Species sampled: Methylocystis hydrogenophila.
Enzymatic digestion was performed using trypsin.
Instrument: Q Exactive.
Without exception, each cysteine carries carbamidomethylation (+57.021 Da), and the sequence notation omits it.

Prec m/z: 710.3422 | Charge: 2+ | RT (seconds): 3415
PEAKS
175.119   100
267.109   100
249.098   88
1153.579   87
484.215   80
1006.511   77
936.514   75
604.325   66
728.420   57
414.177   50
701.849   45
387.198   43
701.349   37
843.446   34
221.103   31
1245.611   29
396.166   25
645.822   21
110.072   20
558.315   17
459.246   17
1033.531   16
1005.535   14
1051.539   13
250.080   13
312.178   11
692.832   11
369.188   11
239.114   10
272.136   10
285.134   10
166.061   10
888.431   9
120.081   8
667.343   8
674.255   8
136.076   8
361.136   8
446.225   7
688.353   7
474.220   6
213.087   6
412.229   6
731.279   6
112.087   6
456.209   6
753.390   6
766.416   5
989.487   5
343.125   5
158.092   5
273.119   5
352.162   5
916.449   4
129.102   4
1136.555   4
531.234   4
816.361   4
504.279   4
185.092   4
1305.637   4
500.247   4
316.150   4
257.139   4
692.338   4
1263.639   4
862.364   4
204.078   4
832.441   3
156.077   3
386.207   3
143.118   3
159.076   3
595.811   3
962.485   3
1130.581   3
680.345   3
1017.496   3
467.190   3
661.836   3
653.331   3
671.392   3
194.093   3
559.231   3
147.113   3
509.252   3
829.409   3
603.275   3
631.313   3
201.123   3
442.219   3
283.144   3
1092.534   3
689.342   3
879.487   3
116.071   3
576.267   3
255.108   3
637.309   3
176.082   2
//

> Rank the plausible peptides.
EHFYDGIVFHR
Certainty: almost certain, 99%

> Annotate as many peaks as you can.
{"imm. H": 110.072, "imm. R-NH3": 112.087, "imm. F": 120.081, "imm. Y": 136.076, "y1-NH3": 158.092, "y1": 175.119, "a2": 239.114, "b2-H2O": 249.098, "int(HF-CO)": 257.139, "b2": 267.109, "int(HF)": 285.134, "y2": 312.178, "b3-H2O": 396.166, "b3": 414.177, "y3-NH3": 442.219, "y3": 459.246, "y4": 558.315, "b4-H2O": 559.231, "y10-NH3^2": 637.309, "y10^2": 645.822, "b5-H2O": 674.255, "y6": 728.420, "b6-H2O": 731.279, "y7": 843.446, "y8-NH3": 989.487, "y8": 1006.511, "y9-NH3": 1136.555, "y9": 1153.579}

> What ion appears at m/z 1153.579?
m/z 1153.579, ion y9, the last 9 residues (FYDGIVFHR), charge 1+.

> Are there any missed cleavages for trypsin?
Missed cleavages: none.

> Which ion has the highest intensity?
The ion y1 gives the peak at m/z 175.119; it corresponds to the last residue (R), charge 1+.